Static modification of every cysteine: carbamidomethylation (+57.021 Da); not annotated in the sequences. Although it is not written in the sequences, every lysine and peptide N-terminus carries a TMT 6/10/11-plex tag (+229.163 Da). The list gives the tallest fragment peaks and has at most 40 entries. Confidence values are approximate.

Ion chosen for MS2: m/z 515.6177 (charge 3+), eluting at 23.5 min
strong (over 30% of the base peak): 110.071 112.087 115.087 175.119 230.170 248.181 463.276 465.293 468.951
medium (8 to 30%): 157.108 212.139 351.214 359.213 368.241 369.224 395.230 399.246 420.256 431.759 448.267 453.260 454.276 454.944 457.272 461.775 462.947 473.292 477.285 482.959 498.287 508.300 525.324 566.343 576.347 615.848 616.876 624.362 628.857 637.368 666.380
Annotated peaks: 175.12 [y1 +R] | 525.32 [y4 +PPR] | 359.21 [b1 +E] | 420.26 [b5^2] | 157.11 [y1-18] | 508.30 [y4-17] | 498.29 [b2-17] | 666.38 [b4-17] | 461.78 [b6-98^2] | 482.96 [p-98^3] | 351.21 [internal PPR] | 112.09 [immonium R-17] | 230.17 [whole tag]
First choice: ERPART[Phospho]PPRR
Match probability: 0.90
Explained intensity: 33% | Bond coverage: 4 of 9 | From protein: Zinc finger CCCH domain-containing protein 18 (ZC3H18, Q86VM9) | Residues: 672-681 | Residues whose order the peaks leave open: R2-R5, P7-R9

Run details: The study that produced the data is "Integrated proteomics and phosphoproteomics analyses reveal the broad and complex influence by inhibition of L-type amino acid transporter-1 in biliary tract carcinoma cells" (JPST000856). The sample material stems from Homo sapiens. Recorded for this sample: strain: KKU-213; material: biliary tract cancer cells; extract: IMAC phosphopeptide enrichment. Digestion enzyme: trypsin. The mass spectrometer was Q Exactive.